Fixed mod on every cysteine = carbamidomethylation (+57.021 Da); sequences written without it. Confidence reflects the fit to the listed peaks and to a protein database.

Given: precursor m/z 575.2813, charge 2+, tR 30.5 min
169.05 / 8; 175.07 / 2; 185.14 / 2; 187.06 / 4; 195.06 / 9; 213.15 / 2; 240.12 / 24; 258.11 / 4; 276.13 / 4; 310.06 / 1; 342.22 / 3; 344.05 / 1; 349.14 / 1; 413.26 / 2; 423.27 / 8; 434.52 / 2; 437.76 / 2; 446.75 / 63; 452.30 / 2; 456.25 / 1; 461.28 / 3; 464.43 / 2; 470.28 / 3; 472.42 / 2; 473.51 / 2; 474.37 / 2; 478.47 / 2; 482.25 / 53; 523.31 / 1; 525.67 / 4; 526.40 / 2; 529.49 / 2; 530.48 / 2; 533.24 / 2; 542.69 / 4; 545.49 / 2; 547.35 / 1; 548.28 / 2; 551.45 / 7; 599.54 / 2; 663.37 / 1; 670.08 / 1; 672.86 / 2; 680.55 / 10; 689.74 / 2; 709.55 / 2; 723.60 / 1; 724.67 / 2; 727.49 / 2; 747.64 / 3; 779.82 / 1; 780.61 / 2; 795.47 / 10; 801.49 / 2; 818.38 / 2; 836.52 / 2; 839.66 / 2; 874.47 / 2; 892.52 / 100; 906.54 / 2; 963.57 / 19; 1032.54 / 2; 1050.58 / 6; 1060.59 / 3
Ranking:
- VSAPDEQFTR (confidence 99%)
Modified residues: none
Elemental formula: C49H76N14O18
Calculated monoisotopic mass: 1148.5462 Da
Error: +1.6 ppm
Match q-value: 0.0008
Measured neutral mass: 1148.548 Da
Stretches of unproven order: T9-R10
Marked peaks: 169.05 b2-H2O, 187.06 b2, 240.12 b3-H2O, 276.13 y2, 423.27 y3, 446.75 y7 2+, 452.30 b5-H2O, 470.28 b5, 482.25 y8 2+, 533.24 y4-H2O, 551.45 y4, 680.55 y5, 727.49 b7, 795.47 y6, 892.52 y7, 963.57 y8, 1050.58 y9

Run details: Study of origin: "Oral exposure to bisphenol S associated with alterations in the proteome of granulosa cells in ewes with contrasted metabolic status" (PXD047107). The sample is from Ovis aries. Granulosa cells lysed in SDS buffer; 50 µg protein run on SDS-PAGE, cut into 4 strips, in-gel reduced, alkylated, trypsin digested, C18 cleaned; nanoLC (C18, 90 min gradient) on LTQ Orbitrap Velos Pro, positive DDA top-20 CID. Recorded for this sample: strain: Ile-de-France; material: granulosa cells from preovulatory follicles; fraction: gel band 2. Proteolytic enzyme: trypsin. For these measurements the instrument was LTQ Orbitrap Velos. Expect fragment mass errors of up to 0.5 m/z.